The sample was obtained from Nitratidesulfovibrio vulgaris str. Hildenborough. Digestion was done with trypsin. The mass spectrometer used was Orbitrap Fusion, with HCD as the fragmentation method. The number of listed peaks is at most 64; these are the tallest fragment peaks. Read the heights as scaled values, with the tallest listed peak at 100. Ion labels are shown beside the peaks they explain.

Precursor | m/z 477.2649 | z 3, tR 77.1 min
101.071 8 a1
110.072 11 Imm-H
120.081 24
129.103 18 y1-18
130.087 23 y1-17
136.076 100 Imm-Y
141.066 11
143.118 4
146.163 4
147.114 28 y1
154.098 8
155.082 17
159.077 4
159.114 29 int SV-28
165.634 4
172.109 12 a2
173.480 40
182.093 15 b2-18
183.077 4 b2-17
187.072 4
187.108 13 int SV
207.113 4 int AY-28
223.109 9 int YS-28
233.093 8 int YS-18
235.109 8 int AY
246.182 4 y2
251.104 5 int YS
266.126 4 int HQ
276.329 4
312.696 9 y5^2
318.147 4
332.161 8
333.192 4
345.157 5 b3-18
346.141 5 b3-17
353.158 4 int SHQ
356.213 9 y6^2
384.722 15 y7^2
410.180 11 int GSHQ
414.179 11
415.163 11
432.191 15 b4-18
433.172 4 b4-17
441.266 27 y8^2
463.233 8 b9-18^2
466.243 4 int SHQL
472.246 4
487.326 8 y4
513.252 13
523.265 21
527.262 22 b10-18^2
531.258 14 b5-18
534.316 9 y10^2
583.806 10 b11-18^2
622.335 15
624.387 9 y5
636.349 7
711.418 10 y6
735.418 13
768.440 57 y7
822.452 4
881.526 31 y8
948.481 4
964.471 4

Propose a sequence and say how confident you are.
1. QAYSVLGSHQLVK (prob. 99%)

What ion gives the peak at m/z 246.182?
The m/z 246.182 peak is y2, meaning the last 2 residues (VK), charge 1+.

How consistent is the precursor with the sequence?
Since the calculated m/z is 477.2648, the error works out to +0.2 ppm.